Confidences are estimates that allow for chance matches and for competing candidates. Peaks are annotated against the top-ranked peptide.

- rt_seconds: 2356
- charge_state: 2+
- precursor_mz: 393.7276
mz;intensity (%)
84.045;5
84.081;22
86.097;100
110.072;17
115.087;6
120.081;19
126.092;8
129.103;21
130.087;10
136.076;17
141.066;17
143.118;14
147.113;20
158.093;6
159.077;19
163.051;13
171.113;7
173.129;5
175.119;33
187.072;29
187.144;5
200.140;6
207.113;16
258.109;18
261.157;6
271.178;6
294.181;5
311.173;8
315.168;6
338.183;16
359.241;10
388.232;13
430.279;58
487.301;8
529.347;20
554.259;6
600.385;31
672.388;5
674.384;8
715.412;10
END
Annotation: 175.119 = y1; 359.241 = y3; 430.279 = y4; 529.347 = y5; 600.385 = y6; 715.412 = y7; 187.072 = b2; 258.109 = b3; 158.093 = y1-NH3; 271.178 = y2-NH3; 159.077 = a2; 143.118 = internal AV-CO; 171.113 = internal AV; 86.097 = immonium L/I
Peptide candidates:
1) ADAVAAIR (99%)
Elemental formula: C33H59N11O11
Monoisotopic mass: 785.4396 Da
Error: +1.4 ppm
Protein: Hypoxia up-regulated protein 1 (101746297, A0A1L6UW57)
Measured neutral mass: 785.441 Da
Order taken from the database: A6-I7

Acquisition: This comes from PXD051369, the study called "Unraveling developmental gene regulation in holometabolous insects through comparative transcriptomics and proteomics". The sample originates from Bombyx mori. Recorded for this sample: material: whole animal; time: pupa, day 3 post-pupation; stage: pupa. The digest was prepared with trypsin. Instrument: Orbitrap Exploris 480; fragmentation: HCD.